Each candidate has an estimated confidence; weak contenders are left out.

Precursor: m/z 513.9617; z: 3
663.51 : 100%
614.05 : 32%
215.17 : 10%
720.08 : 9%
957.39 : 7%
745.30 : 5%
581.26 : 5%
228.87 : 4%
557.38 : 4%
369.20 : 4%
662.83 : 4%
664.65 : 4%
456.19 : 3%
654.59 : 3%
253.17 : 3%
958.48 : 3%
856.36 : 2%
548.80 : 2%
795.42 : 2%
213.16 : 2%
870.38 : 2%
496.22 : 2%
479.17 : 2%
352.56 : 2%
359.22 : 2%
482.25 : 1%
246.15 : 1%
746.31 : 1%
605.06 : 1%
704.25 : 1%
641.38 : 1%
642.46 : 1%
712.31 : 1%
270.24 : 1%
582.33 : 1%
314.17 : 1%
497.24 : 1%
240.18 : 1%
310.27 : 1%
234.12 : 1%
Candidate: TLVLRPDMTGPIAR, 0.99
Mods: none
Intensity explained: 75%
Ions assigned: y12²⁺ 663.51; y11²⁺ 614.05; b2 215.17; y13²⁺ 720.08; y9 957.39; y7 745.30; y10²⁺ 557.38; y4 456.19; y9 13C 958.48; b7 795.42; y7 13C 746.31

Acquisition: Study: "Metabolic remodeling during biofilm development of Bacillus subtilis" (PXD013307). The sample was prepared from Bacillus subtilis subsp. subtilis NCIB 3610 = ATCC 6051 = DSM 10. Experimental condition: strain: NCIB 3610; material: pellicle biofilm cells; time: 28 h. Protease for the digest: trypsin. Fragmentation by HCD. MS2 resolution: low (0.5 m/z tolerance).